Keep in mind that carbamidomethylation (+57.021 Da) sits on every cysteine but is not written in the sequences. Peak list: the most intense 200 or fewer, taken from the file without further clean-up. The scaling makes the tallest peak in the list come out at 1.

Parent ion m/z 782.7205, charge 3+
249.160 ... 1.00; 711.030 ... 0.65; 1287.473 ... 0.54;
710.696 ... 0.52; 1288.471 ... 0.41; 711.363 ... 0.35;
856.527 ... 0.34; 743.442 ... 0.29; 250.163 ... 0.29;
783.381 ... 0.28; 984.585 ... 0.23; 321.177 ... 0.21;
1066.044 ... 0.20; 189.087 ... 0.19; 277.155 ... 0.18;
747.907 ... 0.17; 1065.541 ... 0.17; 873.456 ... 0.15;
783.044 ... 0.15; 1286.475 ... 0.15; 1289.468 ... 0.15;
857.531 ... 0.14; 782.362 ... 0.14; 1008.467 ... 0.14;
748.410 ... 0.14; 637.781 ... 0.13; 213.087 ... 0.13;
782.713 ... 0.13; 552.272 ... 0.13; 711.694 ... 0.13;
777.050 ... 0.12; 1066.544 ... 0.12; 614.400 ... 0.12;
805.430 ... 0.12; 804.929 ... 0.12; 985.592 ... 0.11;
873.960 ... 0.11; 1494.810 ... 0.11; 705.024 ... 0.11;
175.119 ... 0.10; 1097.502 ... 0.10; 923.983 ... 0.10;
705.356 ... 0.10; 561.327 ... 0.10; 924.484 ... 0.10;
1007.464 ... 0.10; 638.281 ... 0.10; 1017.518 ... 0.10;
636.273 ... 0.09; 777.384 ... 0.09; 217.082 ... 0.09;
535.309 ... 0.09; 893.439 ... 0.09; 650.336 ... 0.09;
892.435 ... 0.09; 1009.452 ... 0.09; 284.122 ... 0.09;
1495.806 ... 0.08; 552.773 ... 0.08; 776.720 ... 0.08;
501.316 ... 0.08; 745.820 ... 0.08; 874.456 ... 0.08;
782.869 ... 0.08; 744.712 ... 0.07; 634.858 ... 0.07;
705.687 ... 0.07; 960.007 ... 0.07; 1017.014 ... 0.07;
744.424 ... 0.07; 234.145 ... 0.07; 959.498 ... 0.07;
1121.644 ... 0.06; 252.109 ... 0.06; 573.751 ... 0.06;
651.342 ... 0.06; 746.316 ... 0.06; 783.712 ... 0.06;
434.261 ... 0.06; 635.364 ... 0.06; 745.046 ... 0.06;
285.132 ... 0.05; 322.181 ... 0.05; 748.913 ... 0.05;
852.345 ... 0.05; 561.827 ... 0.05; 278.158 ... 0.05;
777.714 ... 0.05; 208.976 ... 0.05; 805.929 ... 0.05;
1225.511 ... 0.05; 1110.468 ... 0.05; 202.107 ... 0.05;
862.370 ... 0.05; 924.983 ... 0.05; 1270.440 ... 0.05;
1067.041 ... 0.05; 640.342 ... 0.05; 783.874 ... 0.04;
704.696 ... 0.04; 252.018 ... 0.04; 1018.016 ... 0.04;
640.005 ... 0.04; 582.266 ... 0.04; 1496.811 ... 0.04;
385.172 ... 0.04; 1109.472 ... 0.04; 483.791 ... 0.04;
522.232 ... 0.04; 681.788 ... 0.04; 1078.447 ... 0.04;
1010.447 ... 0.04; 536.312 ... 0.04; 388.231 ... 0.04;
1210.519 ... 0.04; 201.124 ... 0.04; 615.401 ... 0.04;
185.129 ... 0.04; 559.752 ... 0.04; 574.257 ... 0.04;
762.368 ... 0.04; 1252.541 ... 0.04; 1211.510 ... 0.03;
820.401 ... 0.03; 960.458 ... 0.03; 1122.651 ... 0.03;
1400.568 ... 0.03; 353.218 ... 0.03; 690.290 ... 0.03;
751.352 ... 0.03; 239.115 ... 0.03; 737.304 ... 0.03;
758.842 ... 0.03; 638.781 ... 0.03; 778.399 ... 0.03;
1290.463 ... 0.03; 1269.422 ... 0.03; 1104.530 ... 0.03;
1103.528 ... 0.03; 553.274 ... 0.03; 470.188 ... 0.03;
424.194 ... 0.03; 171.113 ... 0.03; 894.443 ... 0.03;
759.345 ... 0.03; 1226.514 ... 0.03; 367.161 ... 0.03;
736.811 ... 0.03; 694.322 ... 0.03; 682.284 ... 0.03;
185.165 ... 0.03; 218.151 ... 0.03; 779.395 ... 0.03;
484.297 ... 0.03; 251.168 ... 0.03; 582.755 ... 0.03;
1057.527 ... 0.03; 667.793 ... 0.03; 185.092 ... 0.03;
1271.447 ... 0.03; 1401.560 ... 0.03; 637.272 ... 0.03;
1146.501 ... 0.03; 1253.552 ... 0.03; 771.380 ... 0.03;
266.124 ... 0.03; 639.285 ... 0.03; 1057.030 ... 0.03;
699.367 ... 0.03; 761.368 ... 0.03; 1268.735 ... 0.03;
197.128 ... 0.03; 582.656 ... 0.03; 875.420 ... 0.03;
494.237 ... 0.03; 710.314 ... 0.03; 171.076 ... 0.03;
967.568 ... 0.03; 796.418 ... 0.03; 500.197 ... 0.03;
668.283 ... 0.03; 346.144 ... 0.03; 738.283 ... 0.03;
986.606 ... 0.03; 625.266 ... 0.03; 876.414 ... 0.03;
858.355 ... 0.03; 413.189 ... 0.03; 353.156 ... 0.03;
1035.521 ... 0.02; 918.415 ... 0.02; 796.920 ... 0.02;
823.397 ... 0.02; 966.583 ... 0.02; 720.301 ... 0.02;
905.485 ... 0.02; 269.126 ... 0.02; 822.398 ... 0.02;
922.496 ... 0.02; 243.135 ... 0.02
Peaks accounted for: 175.119 = y1 +R | 388.231 = y3 +NV | 501.316 = y4 +L | 614.400 = y5 +I | 743.442 = y6 +E | 856.527 = y7 +I | 984.585 = y8 +Q | 1121.644 = y9 +H | 561.327 = y9 2+ | 634.858 = y10 2+ +F | 1494.810 = y12 +PE | 747.907 = y12 2+ | 804.929 = y13 2+ +N | 873.456 = y14 2+ +H | 923.983 = y15 2+ +T | 959.498 = y16 2+ +A | 1017.014 = y17 2+ +D | 1065.541 = y18 2+ +P | 710.696 = y18 3+ | 217.082 = b2 +DT | 500.197 = b5 +PDA | 852.345 = b8 +THN | 1078.447 = b10 +PE | 1225.511 = b11 +F | 681.788 = b12 2+ +H | 745.820 = b13 2+ +Q | 966.583 = y8-H2O | 483.791 = y8-H2O 2+ | 796.418 = y13-NH3 2+ | 1057.030 = y18-NH3 2+ | 720.301 = b7-H2O | 736.811 = b13-H2O 2+ | 737.304 = b13-NH3 2+ | 189.087 = a2 | 776.720 = p-H2O 3+ | 284.122 = internal PDA | 353.156 = internal THN | 385.172 = internal TPDA | 424.194 = internal ATHN | 522.232 = internal PDATH | 636.273 = internal PDATHN | 639.285 = internal PEFHQ | 484.297 = y8-H2O 2+ isotope | 561.827 = y9 2+ isotope | 615.401 = y5 isotope | 635.364 = y10 2+ isotope | 637.272 = internal PDATHN isotope | 682.284 = b12 2+ isotope | 711.030 = y18 3+ isotope | 711.363 = y18 3+ 2nd isotope | 711.694 = y18 3+ 3rd isotope | 746.316 = b13 2+ isotope | 748.410 = y12 2+ isotope | 748.913 = y12 2+ 2nd isotope | 777.050 = p-H2O 3+ isotope | 777.384 = p-H2O 3+ 2nd isotope | 777.714 = p-H2O 3+ 3rd isotope | 796.920 = y13-NH3 2+ isotope | 805.430 = y13 2+ isotope | 805.929 = y13 2+ 2nd isotope | 857.531 = y7 isotope | 873.960 = y14 2+ isotope | 874.456 = y14 2+ 2nd isotope | 924.484 = y15 2+ isotope | 924.983 = y15 2+ 2nd isotope | 960.007 = y16 2+ isotope | 985.592 = y8 isotope | 1017.518 = y17 2+ isotope | 1018.016 = y17 2+ 2nd isotope | 1057.527 = y18-NH3 2+ isotope | 1066.044 = y18 2+ isotope | 1066.544 = y18 2+ 2nd isotope | 1067.041 = y18 2+ 3rd isotope | 1122.651 = y9 isotope | 1226.514 = b11 isotope | 1495.806 = y12 isotope | 1496.811 = y12 2nd isotope
Matches:
1. DTPDATHNPEFHQIEILNVR 99%
Mods: none
Formula: C102H156N30O34
Monoisotopic mass: 2345.1400 Da
Explained intensity: 47%

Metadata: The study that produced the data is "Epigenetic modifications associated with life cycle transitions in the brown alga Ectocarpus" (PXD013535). The sample was taken from Ectocarpus siliculosus. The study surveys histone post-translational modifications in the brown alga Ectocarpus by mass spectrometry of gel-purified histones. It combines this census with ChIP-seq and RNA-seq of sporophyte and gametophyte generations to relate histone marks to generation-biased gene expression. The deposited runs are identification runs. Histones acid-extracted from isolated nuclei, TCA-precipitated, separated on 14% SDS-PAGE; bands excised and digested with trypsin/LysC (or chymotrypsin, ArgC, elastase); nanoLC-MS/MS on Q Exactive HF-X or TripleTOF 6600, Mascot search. The sample: strain: Ec32; material: histones from isolated nuclei; extract: acid-extracted histones, SDS-PAGE gel band, protease digest. Protease: trypsin. Note that the data were acquired on Q Exactive HF-X with HCD fragmentation.